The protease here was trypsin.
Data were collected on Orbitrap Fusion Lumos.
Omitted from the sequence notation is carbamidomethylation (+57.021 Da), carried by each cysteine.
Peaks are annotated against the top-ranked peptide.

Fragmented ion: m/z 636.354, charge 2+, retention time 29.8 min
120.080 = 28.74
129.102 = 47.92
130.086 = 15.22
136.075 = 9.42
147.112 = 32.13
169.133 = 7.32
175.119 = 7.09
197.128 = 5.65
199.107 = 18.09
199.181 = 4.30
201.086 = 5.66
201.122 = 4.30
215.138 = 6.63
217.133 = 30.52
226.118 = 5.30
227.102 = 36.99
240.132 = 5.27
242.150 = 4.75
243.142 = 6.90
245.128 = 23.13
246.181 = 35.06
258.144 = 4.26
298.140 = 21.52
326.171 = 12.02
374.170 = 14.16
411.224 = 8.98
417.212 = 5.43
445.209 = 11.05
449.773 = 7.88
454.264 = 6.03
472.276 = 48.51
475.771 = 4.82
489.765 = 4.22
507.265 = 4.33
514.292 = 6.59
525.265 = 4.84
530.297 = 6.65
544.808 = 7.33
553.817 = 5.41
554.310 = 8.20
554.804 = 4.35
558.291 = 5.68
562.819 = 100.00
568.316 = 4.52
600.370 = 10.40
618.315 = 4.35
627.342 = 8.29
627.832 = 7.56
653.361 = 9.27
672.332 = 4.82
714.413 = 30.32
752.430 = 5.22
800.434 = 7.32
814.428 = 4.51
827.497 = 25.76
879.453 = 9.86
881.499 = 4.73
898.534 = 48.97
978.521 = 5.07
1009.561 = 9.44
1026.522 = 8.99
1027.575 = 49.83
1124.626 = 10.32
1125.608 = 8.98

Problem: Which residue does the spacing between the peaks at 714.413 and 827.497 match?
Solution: Observed difference: 113.084. Matching residue: leucine or isoleucine (L/I). Residue mass: 113.084.

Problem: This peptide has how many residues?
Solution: 11 residues.

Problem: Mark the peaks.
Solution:
147.112  y1
246.181  y2
472.276  y4
600.370  y5
714.413  y6
827.497  y7
898.534  y8
449.773  y8++
1027.575  y9
514.292  y9++
1124.626  y10
562.819  y10++
245.128  b2
374.170  b3
445.209  b4
558.291  b5
672.332  b6
800.434  b7
1026.522  b9
129.102  y1-H2O
130.086  y1-NH3
454.264  y4-H2O
881.499  y8-NH3
1009.561  y9-H2O
553.817  y10-H2O++
554.310  y10-NH3++
217.133  a2
417.212  a4
530.297  a5
627.342  prec-H2O++
199.107  internal-PE-CO
201.086  internal-EA
227.102  internal-PE
243.142  internal-NK
298.140  internal-PEA
326.171  internal-PEV
411.224  internal-PEAL
525.265  internal-PEALN
653.361  internal-PEALNK
120.080  Imm-F

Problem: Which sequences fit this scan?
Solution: FPEALNKPEVK, probability 99%